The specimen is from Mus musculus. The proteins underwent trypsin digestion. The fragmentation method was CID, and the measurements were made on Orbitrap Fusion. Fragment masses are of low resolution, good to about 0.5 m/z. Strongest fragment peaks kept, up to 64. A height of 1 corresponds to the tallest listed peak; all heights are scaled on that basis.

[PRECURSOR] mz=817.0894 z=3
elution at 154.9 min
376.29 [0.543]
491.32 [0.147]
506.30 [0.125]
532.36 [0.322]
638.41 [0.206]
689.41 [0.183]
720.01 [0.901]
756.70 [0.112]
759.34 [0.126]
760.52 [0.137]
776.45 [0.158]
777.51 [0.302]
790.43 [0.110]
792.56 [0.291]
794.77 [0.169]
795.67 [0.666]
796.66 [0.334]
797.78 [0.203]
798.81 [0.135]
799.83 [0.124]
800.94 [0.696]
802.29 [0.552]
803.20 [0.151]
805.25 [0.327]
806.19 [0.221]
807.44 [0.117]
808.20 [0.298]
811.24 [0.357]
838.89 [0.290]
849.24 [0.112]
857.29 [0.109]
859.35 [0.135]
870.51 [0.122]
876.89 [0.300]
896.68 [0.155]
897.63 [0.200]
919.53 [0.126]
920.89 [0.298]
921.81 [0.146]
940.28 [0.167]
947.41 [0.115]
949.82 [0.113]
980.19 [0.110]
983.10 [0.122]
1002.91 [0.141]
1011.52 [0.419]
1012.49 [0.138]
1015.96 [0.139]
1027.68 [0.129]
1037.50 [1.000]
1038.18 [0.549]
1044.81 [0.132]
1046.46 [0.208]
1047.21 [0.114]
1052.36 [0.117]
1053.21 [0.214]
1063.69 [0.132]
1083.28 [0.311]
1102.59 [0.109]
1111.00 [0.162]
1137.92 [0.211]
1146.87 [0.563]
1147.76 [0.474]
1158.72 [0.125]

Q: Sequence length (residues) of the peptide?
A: Number of residues: 17.

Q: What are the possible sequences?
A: [+229.1629]-DTGTYEDFVEGLRVFDK[+229.1629] (99%)

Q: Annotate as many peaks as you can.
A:
- 376.29: y1
- 491.32: y2
- 638.41: y3
- 1063.69: y7
- 532.36: y7++
- 720.01: y10++
- 777.51: y11++
- 1002.91: y15++
- 1053.21: y16++
- 1011.52: b7
- 857.29: b13++
- 980.19: b15++
- 1037.50: b16++
- 897.63: b14-H2O++
- 811.24: p-H2O+++
- 1012.49: b7 13C